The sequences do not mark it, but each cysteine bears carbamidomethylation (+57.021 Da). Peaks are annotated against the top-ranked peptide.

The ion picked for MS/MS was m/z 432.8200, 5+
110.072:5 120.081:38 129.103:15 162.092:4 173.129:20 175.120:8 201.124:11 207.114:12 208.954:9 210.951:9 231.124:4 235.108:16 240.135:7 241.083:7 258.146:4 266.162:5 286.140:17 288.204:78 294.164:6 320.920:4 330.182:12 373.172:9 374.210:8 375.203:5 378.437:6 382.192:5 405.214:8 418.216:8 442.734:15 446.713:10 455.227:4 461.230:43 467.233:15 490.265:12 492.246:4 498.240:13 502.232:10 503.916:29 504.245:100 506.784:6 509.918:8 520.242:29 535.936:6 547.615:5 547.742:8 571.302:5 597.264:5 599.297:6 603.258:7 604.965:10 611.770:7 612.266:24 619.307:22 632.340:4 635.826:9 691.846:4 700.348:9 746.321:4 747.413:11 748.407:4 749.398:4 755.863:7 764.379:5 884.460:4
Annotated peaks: 175.120 -> y1; 288.204 -> y2; 490.265 -> y4; 619.307 -> y5; 884.460 -> y7; 442.734 -> y7 2+; 506.784 -> y8 2+; 571.302 -> y9 2+; 635.826 -> y10 2+; 700.348 -> y11 2+; 467.233 -> y11 3+; 764.379 -> y12 2+; 509.918 -> y12 3+; 547.615 -> y13 3+; 604.965 -> y15 3+; 235.108 -> b2; 405.214 -> b4; 520.242 -> b5; 755.863 -> y12-NH3 2+; 330.182 -> b3-H2O; 502.232 -> b5-H2O; 207.114 -> a2; 492.246 -> a5; 173.129 -> internal SI-CO; 201.124 -> internal SI; 240.135 -> internal EK-H2O; 258.146 -> internal EK; 266.162 -> internal KH; 286.140 -> internal IGD; 373.172 -> internal SIGD; 110.072 -> imm. H; 120.081 -> imm. F
First choice: FSIGDLQEEEKHKESDLR
Estimated confidence: high, 99%
Theoretical neutral mass: 2159.0495 Da
Explained intensity: 53%
Measured neutral mass: 2159.064 Da
Residues the ladder does not order: F1-S2, H12-K13, S15-D16

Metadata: The analysed material came from Homo sapiens. Cleaved with trypsin. Fragmentation was carried out by HCD.